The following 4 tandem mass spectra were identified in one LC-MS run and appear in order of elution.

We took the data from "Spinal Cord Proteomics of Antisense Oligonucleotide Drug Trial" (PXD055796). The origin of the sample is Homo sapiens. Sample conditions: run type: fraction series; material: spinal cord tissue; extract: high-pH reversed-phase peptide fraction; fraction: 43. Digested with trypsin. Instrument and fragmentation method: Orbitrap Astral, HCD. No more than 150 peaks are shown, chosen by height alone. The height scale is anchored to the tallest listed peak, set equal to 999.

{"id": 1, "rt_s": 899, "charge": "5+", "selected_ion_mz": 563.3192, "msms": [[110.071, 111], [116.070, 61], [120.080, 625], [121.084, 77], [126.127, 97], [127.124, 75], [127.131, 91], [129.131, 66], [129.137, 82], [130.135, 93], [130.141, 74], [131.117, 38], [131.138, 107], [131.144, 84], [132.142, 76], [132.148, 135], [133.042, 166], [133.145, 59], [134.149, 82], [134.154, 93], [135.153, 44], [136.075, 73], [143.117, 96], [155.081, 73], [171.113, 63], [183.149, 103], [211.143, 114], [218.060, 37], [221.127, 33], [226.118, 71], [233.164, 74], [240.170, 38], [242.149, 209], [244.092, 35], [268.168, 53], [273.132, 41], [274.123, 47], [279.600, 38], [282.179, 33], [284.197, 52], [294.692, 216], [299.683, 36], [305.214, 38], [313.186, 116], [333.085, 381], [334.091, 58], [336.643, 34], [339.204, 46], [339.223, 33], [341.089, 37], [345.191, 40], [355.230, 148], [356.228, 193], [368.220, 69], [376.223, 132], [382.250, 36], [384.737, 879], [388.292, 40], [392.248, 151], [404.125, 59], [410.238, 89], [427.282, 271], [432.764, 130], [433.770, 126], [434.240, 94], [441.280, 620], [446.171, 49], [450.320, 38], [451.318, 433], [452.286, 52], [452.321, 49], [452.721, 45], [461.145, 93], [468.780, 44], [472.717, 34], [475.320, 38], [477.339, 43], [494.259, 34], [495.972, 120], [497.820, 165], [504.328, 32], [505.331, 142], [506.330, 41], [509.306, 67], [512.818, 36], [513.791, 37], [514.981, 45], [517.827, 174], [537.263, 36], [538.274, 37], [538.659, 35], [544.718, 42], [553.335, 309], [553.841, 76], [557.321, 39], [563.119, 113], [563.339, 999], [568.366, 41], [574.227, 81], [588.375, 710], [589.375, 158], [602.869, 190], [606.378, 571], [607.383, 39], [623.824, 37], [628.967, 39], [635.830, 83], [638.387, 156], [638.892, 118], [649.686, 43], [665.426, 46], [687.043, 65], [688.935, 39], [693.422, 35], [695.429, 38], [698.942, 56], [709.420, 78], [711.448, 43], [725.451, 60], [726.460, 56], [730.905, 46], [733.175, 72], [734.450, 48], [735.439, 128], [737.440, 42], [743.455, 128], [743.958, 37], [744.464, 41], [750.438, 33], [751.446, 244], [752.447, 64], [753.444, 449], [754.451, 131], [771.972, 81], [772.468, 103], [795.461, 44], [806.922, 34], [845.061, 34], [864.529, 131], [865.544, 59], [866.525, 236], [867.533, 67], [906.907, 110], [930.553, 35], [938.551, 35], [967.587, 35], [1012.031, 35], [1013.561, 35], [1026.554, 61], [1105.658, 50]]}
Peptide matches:
- [TMTpro]-SITFLC[Carbamidomethyl]GDAGPLAVAAVLYHK[TMTpro] as its M+1 isotope - firm
Formula: C117[13C]14H209N27[15N]4O34S
Theoretical neutral mass: 2810.5650 Da
Neutral mass: 2811.560 Da (M+1 peak)
Peak labels: 451.318 y1 +K[TMTpro], 588.375 y2 +H, 294.692 y2^2, 751.446 y3 +Y, 376.223 y3^2, 864.529 y4 +L, 432.764 y4^2, 1105.658 y7 +AAV, 553.335 y7^2, 602.869 y8^2 +V, 638.387 y9^2 +A, 743.455 y11^2 +PL, 495.972 y11^3, 771.972 y12^2 +G, 514.981 y12^3, 538.659 y13^3 +A, 687.043 y17^3, 392.248 b1 +[TMTpro]-S, 505.331 b2 +I, 606.378 b3 +T, 753.444 b4 +F, 866.525 b5 +L, 1026.554 b6 +C[Carbamidomethyl], 509.306 y6-NH3^2, 735.439 b4-H2O, 477.339 a2, 725.451 a4, 563.119 prec^5, 143.117 internal AV-CO, 155.081 internal GP, 171.113 internal AV, 183.149 internal PL-CO, 211.143 internal PL, 218.060 internal C[Carbamidomethyl]G, 226.118 internal AGP, 242.149 internal AVA, 244.092 internal GDA, 274.123 internal LC[Carbamidomethyl], 282.179 internal PLA, 284.197 internal LAV, 313.186 internal AVAA, 333.085 internal C[Carbamidomethyl]GD, 355.230 internal LAVA, 446.171 internal LC[Carbamidomethyl]GD, 452.286 internal PLAVA, 110.071 immonium H, 120.080 immonium F, 133.042 immonium C(cam), 136.075 immonium Y, 305.214 whole tag, 126.127 reporter ion, 127.124 reporter ion, 127.131 reporter ion, 129.131 reporter ion, 129.137 reporter ion, 130.135 reporter ion, 130.141 reporter ion, 131.138 reporter ion, 131.144 reporter ion, 132.142 reporter ion, 132.148 reporter ion, 133.145 reporter ion, 134.149 reporter ion, 134.154 reporter ion, 135.153 reporter ion, 121.084 immonium F M+1, 334.091 internal C[Carbamidomethyl]GD M+1, 452.321 y1 M+1, 506.330 b2 M+1, 553.841 y7^2 M+1, 589.375 y2 M+1, 607.383 b3 M+1, 638.892 y9^2 M+1, 726.460 a4 M+1, 743.958 y11^2 M+1, 744.464 y11^2 M+2, 752.447 y3 M+1, 754.451 b4 M+1, 772.468 y12^2 M+1, 867.533 b5 M+1

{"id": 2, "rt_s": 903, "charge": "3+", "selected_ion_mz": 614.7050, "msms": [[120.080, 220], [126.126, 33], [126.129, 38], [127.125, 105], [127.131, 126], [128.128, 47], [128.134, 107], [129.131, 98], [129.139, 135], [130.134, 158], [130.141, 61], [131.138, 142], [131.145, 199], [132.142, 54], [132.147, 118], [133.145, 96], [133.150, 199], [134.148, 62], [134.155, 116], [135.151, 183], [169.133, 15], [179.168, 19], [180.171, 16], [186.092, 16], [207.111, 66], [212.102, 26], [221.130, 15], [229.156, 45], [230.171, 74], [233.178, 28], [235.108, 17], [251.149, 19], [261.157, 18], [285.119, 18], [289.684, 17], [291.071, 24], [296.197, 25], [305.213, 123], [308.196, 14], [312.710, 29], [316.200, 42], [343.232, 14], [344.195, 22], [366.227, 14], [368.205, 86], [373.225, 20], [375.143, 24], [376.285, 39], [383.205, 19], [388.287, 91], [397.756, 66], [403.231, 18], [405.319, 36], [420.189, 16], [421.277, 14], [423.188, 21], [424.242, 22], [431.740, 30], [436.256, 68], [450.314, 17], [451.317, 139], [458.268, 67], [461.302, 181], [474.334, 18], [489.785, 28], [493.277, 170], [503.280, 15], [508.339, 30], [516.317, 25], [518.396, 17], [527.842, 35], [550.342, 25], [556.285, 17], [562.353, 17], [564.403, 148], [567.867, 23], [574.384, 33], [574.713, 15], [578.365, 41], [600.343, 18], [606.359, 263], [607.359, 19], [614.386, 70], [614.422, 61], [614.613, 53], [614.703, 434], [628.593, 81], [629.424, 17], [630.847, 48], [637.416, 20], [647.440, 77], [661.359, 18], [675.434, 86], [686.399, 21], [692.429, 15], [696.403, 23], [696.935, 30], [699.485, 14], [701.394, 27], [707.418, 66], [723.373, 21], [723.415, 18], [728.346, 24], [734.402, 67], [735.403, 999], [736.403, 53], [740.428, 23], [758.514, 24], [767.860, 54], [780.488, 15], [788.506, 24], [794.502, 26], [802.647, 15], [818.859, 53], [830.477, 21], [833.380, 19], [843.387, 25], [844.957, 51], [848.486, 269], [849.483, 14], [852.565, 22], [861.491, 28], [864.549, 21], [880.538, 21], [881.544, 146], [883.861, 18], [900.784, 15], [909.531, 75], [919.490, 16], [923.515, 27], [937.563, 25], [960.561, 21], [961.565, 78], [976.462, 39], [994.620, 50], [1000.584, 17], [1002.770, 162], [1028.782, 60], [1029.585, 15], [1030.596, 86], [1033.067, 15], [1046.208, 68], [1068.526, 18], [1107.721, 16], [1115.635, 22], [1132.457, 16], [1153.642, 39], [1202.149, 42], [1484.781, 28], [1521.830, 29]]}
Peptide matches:
- [TMTpro]-MGIEILSFT[Dehydrated]IK[TMTpro] - good
Formula: C74[13C]14H146N14[15N]4O21S
Theoretical neutral mass: 1841.0982 Da
Neutral mass: 1841.093 Da
Peak labels: 451.317 y1 +K[TMTpro], 564.403 y2 +I, 647.440 y3 +T[Dehydrated], 794.502 y4 +F, 397.756 y4^2, 881.544 y5 +S, 994.620 y6 +L, 1107.721 y7 +I, 675.434 y9^2 +IE, 436.256 b1 +[TMTpro]-M, 493.277 b2 +G, 606.359 b3 +I, 735.403 b4 +E, 848.486 b5 +I, 961.565 b6 +L, 629.424 y3-H2O, 830.477 b5-H2O, 1030.596 b7-H2O, 578.365 a3, 614.703 prec^3, 207.111 internal SF-CO, 235.108 internal SF, 344.195 internal FT[Dehydrated]I, 120.080 immonium F, 305.213 whole tag, 126.126 reporter ion, 126.129 reporter ion, 127.125 reporter ion, 127.131 reporter ion, 128.128 reporter ion, 128.134 reporter ion, 129.131 reporter ion, 129.139 reporter ion, 130.134 reporter ion, 130.141 reporter ion, 131.138 reporter ion, 131.145 reporter ion, 132.142 reporter ion, 132.147 reporter ion, 133.145 reporter ion, 133.150 reporter ion, 134.148 reporter ion, 134.155 reporter ion, 135.151 reporter ion, 607.359 b3 M+1, 736.403 b4 M+1, 849.483 b5 M+1

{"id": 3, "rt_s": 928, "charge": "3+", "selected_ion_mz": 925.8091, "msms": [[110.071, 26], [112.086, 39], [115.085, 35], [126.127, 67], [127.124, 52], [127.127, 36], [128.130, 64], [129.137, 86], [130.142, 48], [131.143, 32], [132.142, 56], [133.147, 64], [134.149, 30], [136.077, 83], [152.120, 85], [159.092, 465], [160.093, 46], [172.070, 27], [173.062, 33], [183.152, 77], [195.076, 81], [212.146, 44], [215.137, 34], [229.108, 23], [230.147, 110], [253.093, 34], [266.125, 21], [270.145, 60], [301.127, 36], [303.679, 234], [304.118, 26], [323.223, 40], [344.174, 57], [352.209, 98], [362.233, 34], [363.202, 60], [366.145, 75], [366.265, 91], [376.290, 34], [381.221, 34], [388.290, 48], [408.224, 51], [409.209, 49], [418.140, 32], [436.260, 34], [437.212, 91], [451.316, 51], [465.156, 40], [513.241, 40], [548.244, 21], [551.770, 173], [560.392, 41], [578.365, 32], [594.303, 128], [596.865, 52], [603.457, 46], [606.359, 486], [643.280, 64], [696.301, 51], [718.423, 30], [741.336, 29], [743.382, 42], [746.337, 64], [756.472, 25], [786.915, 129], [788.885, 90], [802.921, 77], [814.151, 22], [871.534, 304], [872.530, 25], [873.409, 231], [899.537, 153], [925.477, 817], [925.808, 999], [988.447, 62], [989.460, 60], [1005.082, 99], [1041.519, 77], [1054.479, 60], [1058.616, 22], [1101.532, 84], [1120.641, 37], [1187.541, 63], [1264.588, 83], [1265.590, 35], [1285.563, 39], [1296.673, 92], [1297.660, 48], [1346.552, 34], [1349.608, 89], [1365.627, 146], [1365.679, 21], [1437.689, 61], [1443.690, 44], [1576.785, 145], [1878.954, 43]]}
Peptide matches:
- [TMTpro]-GPFPPVWNPITYLDHNNFWR as its M+1 isotope - good
Formula: C128[13C]7H185N31[15N]2O31
Theoretical neutral mass: 2773.4090 Da
Neutral mass: 2774.405 Da (M+1 peak)
Peak labels: 873.409 y6, 437.212 y6^2, 988.447 y7 +D, 1101.532 y8 +L, 1264.588 y9 +Y, 1365.627 y10 +T, 362.233 b1 +[TMTpro]-G, 606.359 b3 +PF, 899.537 b6 +PPV, 344.174 y2-NH3, 578.365 a3, 871.534 a6, 925.477 prec^3, 594.303 internal PPVWN, 110.071 immonium H, 112.086 immonium R-NH3, 136.077 immonium Y, 159.092 immonium W, 126.127 reporter ion, 127.124 reporter ion, 127.127 reporter ion, 128.130 reporter ion, 129.137 reporter ion, 130.142 reporter ion, 131.143 reporter ion, 132.142 reporter ion, 133.147 reporter ion, 134.149 reporter ion, 872.530 a6 M+1, 925.808 prec^3 M+1, 1265.590 y9 M+1

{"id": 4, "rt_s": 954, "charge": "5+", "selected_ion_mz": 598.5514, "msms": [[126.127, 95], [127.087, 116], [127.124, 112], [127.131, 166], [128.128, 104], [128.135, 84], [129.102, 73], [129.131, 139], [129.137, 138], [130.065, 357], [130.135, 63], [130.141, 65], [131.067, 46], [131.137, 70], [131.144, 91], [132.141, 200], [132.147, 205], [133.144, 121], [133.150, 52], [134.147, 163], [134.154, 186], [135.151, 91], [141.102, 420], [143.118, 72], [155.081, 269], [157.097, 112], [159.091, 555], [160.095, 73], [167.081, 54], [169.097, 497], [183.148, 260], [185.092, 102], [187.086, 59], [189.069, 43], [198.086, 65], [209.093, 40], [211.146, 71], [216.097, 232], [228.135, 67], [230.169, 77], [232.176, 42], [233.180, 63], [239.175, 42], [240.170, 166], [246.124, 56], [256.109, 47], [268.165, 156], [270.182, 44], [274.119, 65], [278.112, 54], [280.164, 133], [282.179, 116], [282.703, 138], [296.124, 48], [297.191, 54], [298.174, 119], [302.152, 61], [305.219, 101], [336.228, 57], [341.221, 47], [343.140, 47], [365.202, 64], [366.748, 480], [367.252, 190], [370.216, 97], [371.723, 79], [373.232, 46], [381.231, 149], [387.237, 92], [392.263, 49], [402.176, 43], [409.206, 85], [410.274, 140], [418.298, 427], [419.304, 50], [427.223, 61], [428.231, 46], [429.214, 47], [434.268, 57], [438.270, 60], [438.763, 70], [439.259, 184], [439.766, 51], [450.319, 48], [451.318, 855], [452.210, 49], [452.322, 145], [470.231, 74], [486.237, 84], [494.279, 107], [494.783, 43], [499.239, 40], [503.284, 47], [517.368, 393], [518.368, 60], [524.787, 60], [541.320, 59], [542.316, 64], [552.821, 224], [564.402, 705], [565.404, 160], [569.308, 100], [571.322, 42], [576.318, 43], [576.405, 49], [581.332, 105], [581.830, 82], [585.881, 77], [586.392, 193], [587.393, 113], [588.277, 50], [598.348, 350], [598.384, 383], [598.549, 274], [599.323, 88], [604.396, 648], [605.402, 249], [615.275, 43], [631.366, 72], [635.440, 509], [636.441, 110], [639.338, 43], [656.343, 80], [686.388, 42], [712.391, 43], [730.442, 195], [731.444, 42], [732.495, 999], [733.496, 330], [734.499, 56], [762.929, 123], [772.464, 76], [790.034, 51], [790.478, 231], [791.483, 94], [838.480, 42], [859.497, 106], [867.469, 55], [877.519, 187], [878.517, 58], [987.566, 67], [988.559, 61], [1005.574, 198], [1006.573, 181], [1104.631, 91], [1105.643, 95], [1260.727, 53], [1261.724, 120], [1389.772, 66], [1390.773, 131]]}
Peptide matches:
- [TMTpro]-IVSWSQVGVEPSIMGIGPIPAIK[TMTpro] as its M+2 isotope - firm
Formula: C126[13C]14H230N28[15N]4O36S
Theoretical neutral mass: 2985.7222 Da
Neutral mass: 2987.721 Da (M+2 peak)
Peak labels: 451.318 y1 +K[TMTpro], 564.402 y2 +I, 282.703 y2^2, 635.440 y3 +A, 732.495 y4 +P, 366.748 y4^2, 418.298 b1 +[TMTpro]-I, 517.368 b2 +V, 604.396 b3 +S, 790.478 b4 +W, 877.519 b5 +S, 1005.574 b6 +Q, 1104.631 b7 +V, 1260.727 b9 +GV, 1389.772 b10 +E, 586.392 b3-H2O, 772.464 b4-H2O, 859.497 b5-H2O, 987.566 b6-H2O, 576.405 a3, 127.087 internal GP-CO, 129.102 internal VG-CO, 141.102 internal PA-CO, 155.081 internal GP, 157.097 internal VG, 167.081 internal PS-H2O, 169.097 internal PA, 183.148 internal PI-CO, 185.092 internal PS, 189.069 internal MG, 198.086 internal SQ-H2O, 211.146 internal PI, 216.097 internal SQ, 228.135 internal QV, 246.124 internal SW-CO, 256.109 internal SW-H2O, 268.165 internal IGP, 274.119 internal SW, 280.164 internal PSI-H2O, 282.179 internal IPA, 298.174 internal PSI, 302.152 internal IMG, 402.176 internal WSQ, 429.214 internal PSIM, 486.237 internal PSIMG, 599.323 internal PSIMGI, 159.091 immonium W, 126.127 reporter ion, 127.124 reporter ion, 127.131 reporter ion, 128.128 reporter ion, 128.135 reporter ion, 129.131 reporter ion, 129.137 reporter ion, 130.135 reporter ion, 130.141 reporter ion, 131.137 reporter ion, 131.144 reporter ion, 132.141 reporter ion, 132.147 reporter ion, 133.144 reporter ion, 133.150 reporter ion, 134.147 reporter ion, 134.154 reporter ion, 135.151 reporter ion, 160.095 immonium W M+1, 367.252 y4^2 M+1, 419.304 b1 M+1, 452.322 y1 M+1, 518.368 b2 M+1, 565.404 y2 M+1, 587.393 b3-H2O M+1, 605.402 b3 M+1, 636.441 y3 M+1, 733.496 y4 M+1, 734.499 y4 M+2, 791.483 b4 M+1, 878.517 b5 M+1, 1006.573 b6 M+1, 1105.643 b7 M+1, 1261.724 b9 M+1, 1390.773 b10 M+1